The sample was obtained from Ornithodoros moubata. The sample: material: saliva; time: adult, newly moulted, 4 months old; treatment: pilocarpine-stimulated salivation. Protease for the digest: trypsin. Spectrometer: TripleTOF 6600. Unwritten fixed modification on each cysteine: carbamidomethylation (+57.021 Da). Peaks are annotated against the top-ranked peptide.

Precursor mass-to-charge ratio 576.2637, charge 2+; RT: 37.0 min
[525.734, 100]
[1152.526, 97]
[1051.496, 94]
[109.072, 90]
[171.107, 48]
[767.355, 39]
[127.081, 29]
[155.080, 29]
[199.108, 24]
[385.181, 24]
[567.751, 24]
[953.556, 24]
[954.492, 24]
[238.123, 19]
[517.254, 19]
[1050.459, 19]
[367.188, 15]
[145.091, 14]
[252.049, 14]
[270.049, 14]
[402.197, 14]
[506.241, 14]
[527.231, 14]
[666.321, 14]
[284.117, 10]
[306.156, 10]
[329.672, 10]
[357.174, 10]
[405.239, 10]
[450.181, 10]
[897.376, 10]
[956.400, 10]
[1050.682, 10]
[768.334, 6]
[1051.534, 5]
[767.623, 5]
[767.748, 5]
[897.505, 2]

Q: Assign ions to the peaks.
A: a2 = 171.107, b2 = 199.108, b3-18 = 238.123, y2 = 306.156, a4 = 357.174, b4 = 385.181, y3 = 405.239, y9^2 = 525.734, precursor-17^2 = 567.751, y5 = 666.321, y6 = 767.355, y9 = 1050.459

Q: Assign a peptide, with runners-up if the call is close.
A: TPGETCTVMR 99%

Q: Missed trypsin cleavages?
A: None.

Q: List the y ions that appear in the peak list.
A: y2, y3, y5, y6 and y9.

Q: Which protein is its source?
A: Vitellogenin-1 (A0A1Z5LIL2), residues 1151 to 1160.

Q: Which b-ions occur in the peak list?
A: b2 and b4.